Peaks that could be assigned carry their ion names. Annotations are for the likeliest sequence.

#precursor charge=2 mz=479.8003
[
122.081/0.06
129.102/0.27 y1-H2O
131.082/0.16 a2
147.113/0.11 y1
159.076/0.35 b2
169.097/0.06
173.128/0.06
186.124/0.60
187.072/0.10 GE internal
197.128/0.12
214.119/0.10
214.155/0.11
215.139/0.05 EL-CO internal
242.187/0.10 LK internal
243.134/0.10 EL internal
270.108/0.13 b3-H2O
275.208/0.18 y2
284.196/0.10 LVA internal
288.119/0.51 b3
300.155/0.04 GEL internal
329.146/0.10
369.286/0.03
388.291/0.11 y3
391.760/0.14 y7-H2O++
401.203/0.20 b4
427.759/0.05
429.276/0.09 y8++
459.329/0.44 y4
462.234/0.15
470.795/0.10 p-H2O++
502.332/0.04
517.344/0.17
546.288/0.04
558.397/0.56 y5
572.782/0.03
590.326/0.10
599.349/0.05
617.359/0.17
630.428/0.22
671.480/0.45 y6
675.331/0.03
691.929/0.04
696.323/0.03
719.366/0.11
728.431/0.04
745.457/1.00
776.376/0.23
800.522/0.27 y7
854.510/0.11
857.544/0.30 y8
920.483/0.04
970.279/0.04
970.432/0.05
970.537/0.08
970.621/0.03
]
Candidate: TGELVALKK
Assignment confidence: confident
Elemental formula: C43H79N11O13
Calculated mass: 957.5859 Da
Matched intensity: 54%
Bonds covered: 8 of 8
Precursor neutral mass: 957.586 Da

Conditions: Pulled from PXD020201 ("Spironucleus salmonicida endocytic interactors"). Taxonomy: Spironucleus salmonicida. Sample conditions: extract: native anti-HA co-immunoprecipitation eluate. Digest: trypsin. Mass spectrometer: Orbitrap Fusion Lumos.